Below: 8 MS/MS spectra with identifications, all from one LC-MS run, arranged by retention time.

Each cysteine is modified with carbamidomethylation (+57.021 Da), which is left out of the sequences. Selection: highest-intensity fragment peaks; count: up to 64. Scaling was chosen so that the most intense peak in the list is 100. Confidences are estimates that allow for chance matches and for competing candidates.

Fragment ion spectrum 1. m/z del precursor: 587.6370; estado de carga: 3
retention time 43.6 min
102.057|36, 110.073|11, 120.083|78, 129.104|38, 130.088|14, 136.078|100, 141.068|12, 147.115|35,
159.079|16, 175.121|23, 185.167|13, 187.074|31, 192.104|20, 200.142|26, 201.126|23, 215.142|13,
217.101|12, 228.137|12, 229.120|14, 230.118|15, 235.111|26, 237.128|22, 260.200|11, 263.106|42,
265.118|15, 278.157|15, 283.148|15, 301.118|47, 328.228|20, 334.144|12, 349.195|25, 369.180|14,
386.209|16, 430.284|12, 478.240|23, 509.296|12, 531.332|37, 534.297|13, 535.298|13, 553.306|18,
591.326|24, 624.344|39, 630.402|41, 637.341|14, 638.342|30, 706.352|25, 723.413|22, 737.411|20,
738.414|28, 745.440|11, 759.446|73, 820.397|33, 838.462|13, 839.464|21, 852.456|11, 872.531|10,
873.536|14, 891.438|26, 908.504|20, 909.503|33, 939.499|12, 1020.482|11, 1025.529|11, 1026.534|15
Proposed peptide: EELKAAVEANDLEAMK
Confidence: high, 99%
Bonds covered: 9 of 15
From protein: Chaperone protein DnaK (dnaK, A0AAW9JWT8)
Fragment matches: 102.057 is a1 | 129.104 is y1-H2O | 130.088 is y1-NH3 | 147.115 is y1 | 278.157 is y2 | 349.195 is y3 | 478.240 is y4 | 553.306 is b5-H2O | 591.326 is y5 | 624.344 is b6-H2O | 706.352 is y6 | 723.413 is b7-H2O | 820.397 is y7 | 852.456 is b8-H2O | 891.438 is y8 | 1020.482 is y9
Likely co-fragmented peptide: GENIEVTAAIR (2+), giving 175.121 is y1 | 187.074 is b2 | 301.118 is b3 | 430.284 is y4 | 531.332 is y5 | 630.402 is y6 | 759.446 is y7 | 872.531 is y8

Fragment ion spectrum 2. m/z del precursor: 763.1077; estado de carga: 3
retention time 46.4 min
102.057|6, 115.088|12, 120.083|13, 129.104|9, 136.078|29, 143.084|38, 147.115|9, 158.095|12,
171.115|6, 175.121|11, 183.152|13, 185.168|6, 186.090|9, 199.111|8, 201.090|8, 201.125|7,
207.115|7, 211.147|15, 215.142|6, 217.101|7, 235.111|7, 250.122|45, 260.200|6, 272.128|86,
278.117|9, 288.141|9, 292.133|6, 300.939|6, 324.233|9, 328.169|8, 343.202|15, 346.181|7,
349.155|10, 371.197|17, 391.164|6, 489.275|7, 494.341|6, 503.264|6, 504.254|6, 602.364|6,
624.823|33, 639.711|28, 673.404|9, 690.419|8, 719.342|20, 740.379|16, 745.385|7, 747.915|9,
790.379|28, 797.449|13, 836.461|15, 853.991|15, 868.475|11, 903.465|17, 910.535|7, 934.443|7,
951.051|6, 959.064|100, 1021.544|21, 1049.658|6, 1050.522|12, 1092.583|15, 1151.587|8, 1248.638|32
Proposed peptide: AAEVPIIVAVNKVDKPGANPER
Confidence: fairly high, 90%
Bonds covered: 10 of 21
From protein: Translation initiation factor IF-2 (infB, A0AAW9JZQ6)
Fragment matches: 102.057 is Imm-E | 115.088 is a2 | 143.084 is b2 | 158.095 is y1-NH3 | 175.121 is y1 | 272.128 is b3 | 324.233 is internal-PII | 343.202 is a4 | 371.197 is b4 | 494.341 is internal-PIIVA | 740.379 is y7 | 747.915 is y14(2+) | 797.449 is y15(2+) | 853.991 is y16(2+) | 868.475 is y8 | 910.535 is y17(2+) | 959.064 is y18(2+)
Likely co-fragmented peptide: NYPTFLASEAQER (2+), giving 278.117 is b2 | 503.264 is y4 | 719.342 is y6 | 790.379 is y7 | 903.465 is y8 | 1151.587 is y10 | 1248.638 is y11

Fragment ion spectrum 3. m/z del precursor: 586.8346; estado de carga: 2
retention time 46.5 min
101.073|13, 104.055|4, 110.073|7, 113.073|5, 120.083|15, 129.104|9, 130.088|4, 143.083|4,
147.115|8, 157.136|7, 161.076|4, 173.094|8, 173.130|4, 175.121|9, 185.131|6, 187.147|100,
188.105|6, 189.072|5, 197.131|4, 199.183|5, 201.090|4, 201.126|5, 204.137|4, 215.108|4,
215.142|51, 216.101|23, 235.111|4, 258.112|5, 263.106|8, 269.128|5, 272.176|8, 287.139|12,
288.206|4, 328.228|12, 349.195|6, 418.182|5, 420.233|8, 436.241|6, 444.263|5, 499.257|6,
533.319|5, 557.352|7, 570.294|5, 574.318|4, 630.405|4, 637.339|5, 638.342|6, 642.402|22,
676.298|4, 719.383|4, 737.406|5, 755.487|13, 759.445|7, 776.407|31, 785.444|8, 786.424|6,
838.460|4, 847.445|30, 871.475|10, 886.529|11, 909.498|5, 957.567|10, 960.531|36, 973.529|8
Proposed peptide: NTAMIGTIVPR
Confidence: high, 99%
Bonds covered: 6 of 10
From protein: LacI family DNA-binding transcriptional regulator (RAK27_02510, A0AAW9K2I6)
Fragment matches: 104.055 is Imm-M | 175.121 is y1 | 188.105 is a2 | 216.101 is b2 | 269.128 is b3-H2O | 272.176 is y2 | 287.139 is b3 | 418.182 is b4 | 642.402 is y6 | 755.487 is y7 | 886.529 is y8 | 957.567 is y9
Likely co-fragmented peptide: AEGMDILATPR (2+), giving 201.090 is b2 | 258.112 is b3 | 444.263 is y4 | 557.352 is y5 | 973.529 is y9

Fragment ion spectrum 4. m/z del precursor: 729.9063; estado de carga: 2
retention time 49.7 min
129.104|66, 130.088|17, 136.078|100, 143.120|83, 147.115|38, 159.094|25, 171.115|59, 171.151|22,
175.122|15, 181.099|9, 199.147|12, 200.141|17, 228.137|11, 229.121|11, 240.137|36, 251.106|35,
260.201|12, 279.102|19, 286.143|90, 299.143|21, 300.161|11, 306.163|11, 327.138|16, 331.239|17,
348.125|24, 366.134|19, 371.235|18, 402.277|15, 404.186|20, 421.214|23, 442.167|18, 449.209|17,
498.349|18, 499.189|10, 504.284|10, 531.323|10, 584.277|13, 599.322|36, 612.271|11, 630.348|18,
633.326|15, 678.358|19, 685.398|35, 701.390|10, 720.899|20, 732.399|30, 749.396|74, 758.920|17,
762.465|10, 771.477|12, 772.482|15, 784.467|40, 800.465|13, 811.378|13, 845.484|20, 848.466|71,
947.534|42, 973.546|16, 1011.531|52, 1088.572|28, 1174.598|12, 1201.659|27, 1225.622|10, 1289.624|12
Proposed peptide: EKLDQIVEESLR
Confidence: fairly high, 90%
Bonds covered: 8 of 11
From protein: Phosphate ABC transporter ATP-binding protein PstB (pstB, A0AAW9K905)
Fragment matches: 175.122 is y1 | 240.137 is b2-H2O | 371.235 is b3 | 504.284 is y4 | 633.326 is y5 | 720.899 is parent-H2O(2+) | 732.399 is y6 | 845.484 is y7 | 973.546 is y8 | 1088.572 is y9 | 1201.659 is y10
Likely co-fragmented peptide: GLDYYVAM(ox)EAALK (2+), giving 147.115 is y1 | 171.115 is b2 | 260.201 is y2 | 286.143 is b3 | 331.239 is y3 | 402.277 is y4 | 449.209 is b4 | 531.323 is y5 | 612.271 is b5 | 678.358 is y6 | 749.396 is y7 | 848.466 is y8 | 1011.531 is y9 | 1174.598 is y10 | 1289.624 is y11

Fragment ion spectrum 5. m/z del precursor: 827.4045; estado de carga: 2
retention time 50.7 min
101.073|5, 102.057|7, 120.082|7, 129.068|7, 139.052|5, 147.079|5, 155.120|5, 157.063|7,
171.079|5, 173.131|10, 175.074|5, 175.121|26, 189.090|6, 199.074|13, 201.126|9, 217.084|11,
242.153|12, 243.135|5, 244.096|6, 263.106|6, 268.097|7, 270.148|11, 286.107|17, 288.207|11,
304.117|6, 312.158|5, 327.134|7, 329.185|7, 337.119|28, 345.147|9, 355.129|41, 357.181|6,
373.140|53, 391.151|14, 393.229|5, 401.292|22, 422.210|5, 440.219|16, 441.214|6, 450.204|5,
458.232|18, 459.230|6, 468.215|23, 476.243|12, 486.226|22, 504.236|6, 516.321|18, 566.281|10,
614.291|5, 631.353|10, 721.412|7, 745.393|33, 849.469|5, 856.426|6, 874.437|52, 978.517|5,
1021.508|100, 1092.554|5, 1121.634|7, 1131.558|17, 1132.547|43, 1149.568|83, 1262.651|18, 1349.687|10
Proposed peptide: ESSSIQFENDDLLR selected as M+1
Confidence: fairly high, 90%
Bonds covered: 12 of 13
Fragment matches: 101.073 is Imm-Q | 102.057 is a1 | 120.082 is Imm-F | 147.079 is internal-SS-CO | 157.063 is internal-SS-H2O | 173.131 is internal-SI-CO | 175.074 is internal-SS | 175.121 is y1 | 189.090 is a2 | 199.074 is b2-H2O | 201.126 is internal-SI | 217.084 is b2 | 242.153 is internal-IQ | 244.096 is internal-EN | 286.107 is b3-H2O | 288.207 is y2 | 304.117 is b3 | 329.185 is internal-SIQ | 373.140 is b4-H2O | 391.151 is b4 | 401.292 is y3 | 476.243 is a5 | 486.226 is b5-H2O | 504.236 is b5 | 516.321 is y4 | 566.281 is y9-H2O(2+) | 614.291 is b6-H2O | 631.353 is y5 | 745.393 is y6 | 856.426 is y7-H2O | 874.437 is y7 | 1021.508 is y8 | 1131.558 is y9-H2O | 1132.547 is y9-NH3 | 1149.568 is y9 | 1262.651 is y10 | 1349.687 is y11

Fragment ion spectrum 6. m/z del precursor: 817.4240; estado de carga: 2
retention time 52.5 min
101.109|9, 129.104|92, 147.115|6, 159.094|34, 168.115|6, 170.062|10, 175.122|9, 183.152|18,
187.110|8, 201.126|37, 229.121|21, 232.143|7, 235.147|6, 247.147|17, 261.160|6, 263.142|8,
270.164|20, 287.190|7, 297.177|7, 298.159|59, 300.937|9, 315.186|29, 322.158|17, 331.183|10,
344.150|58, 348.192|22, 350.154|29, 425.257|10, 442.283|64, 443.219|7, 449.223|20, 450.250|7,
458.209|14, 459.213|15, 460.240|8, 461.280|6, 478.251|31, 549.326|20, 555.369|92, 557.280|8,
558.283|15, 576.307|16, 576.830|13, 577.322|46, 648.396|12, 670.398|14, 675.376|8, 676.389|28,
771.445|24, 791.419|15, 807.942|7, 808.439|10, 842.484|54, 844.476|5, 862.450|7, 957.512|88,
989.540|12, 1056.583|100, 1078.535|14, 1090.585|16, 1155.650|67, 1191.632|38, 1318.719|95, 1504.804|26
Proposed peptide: DIDVTTSNLVDISNK
Confidence: fairly high, 90%
Bonds covered: 11 of 14
From protein: Arginine deiminase (arcA, A0AAW9JM70)
Fragment matches: 101.109 is Imm-K | 129.104 is y1-H2O | 147.115 is y1 | 201.126 is a2 | 229.121 is b2 | 261.160 is y2 | 344.150 is b3 | 348.192 is y3 | 443.219 is b4 | 461.280 is y4 | 576.307 is y5 | 675.376 is y6 | 989.540 is y9 | 1090.585 is y10 | 1191.632 is y11
Likely co-fragmented peptide: KWYVVDATDIPLGR (2+), giving 175.122 is y1 | 232.143 is y2 | 315.186 is b2 | 442.283 is y4 | 478.251 is b3 | 555.369 is y5 | 577.322 is b4 | 670.398 is y6 | 676.389 is b5 | 771.445 is y7 | 791.419 is b6 | 842.484 is y8 | 957.512 is y9 | 1056.583 is y10 | 1078.535 is b9 | 1155.650 is y11 | 1318.719 is y12 | 1504.804 is y13

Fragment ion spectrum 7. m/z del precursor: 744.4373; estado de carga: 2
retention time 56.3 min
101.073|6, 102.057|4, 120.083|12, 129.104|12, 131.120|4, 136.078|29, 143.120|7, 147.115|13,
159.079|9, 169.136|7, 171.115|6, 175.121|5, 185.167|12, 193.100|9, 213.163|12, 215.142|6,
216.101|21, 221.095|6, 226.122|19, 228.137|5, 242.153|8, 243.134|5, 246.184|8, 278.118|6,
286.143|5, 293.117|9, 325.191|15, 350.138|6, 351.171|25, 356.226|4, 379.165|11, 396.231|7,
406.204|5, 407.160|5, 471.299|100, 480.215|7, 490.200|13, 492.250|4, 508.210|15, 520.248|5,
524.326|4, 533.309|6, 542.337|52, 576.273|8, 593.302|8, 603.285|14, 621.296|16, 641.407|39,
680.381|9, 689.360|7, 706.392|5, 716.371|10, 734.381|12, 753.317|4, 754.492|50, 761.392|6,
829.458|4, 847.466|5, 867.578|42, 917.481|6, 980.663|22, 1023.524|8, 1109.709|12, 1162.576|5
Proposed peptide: TGGYELLLVAPQVK
Confidence: high, 99%
Bonds covered: 11 of 13
From protein: PTS sugar transporter subunit IIB (RAK27_02195, A0AAW9K577)
Fragment matches: 101.073 is Imm-Q | 102.057 is Imm-E | 129.104 is y1-H2O | 136.078 is Imm-Y | 143.120 is internal-VA-CO | 147.115 is y1 | 159.079 is b2 | 171.115 is internal-VA | 185.167 is internal-LV-CO | 193.100 is internal-GY-CO | 213.163 is internal-LV | 216.101 is b3 | 221.095 is internal-GY | 226.122 is internal-PQ | 228.137 is internal-QV | 246.184 is y2 | 278.118 is internal-GGY | 293.117 is internal-YE | 325.191 is internal-PQV | 350.138 is internal-GYE | 351.171 is a4 | 379.165 is b4 | 396.231 is internal-VAPQ | 406.204 is internal-YEL | 407.160 is internal-GGYE | 471.299 is y4 | 480.215 is a5 | 490.200 is b5-H2O | 508.210 is b5 | 542.337 is y5 | 593.302 is a6 | 603.285 is b6-H2O | 621.296 is b6 | 641.407 is y6 | 716.371 is b7-H2O | 734.381 is b7 | 754.492 is y7 | 829.458 is b8-H2O | 847.466 is b8 | 867.578 is y8 | 980.663 is y9 | 1109.709 is y10

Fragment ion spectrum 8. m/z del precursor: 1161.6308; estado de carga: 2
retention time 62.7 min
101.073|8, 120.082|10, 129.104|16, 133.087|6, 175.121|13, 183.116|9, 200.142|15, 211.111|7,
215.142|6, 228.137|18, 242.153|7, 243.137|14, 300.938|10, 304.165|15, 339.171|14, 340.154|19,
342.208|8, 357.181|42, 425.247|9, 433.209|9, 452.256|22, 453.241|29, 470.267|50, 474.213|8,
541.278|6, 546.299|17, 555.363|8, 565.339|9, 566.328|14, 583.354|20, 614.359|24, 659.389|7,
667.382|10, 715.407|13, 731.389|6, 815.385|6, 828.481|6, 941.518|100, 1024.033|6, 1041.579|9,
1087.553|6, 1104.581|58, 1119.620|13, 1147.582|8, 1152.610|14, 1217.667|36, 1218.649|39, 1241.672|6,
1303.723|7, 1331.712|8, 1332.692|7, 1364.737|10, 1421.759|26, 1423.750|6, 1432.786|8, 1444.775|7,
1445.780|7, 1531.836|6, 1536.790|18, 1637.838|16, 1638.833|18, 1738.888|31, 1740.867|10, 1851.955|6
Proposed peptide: QVELITTDGFLYPNAILEER selected as M+1
Confidence: fairly high, 90%
Bonds covered: 15 of 19
Fragment matches: 101.073 is a1 | 120.082 is Imm-F | 175.121 is y1 | 200.142 is a2 | 211.111 is b2-NH3 | 215.142 is internal-IT | 228.137 is b2 | 243.137 is internal-EL | 304.165 is y2 | 339.171 is b3-H2O | 340.154 is b3-NH3 | 342.208 is internal-VEL | 357.181 is b3 | 433.209 is y3 | 452.256 is b4-H2O | 453.241 is b4-NH3 | 470.267 is b4 | 546.299 is y4 | 565.339 is b5-H2O | 566.328 is b5-NH3 | 583.354 is b5 | 941.518 is y8 | 1087.553 is y9-NH3 | 1104.581 is y9 | 1152.610 is parent-NH3(2+) | 1217.667 is y10 | 1364.737 is y11 | 1421.759 is y12 | 1536.790 is y13 | 1637.838 is y14 | 1638.833 is y14 isotope | 1738.888 is y15

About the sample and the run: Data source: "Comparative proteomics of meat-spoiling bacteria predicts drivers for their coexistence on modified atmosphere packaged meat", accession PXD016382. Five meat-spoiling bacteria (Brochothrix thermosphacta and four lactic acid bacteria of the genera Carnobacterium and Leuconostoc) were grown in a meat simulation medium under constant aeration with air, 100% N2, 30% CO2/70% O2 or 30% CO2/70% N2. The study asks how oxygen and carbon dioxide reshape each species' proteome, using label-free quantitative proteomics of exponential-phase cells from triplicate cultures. Sample conditions: material: bacterial cells; medium: meat simulation medium; time: exponential growth phase. Digestion: trypsin. Spectra were recorded on Q Exactive HF-X using HCD fragmentation.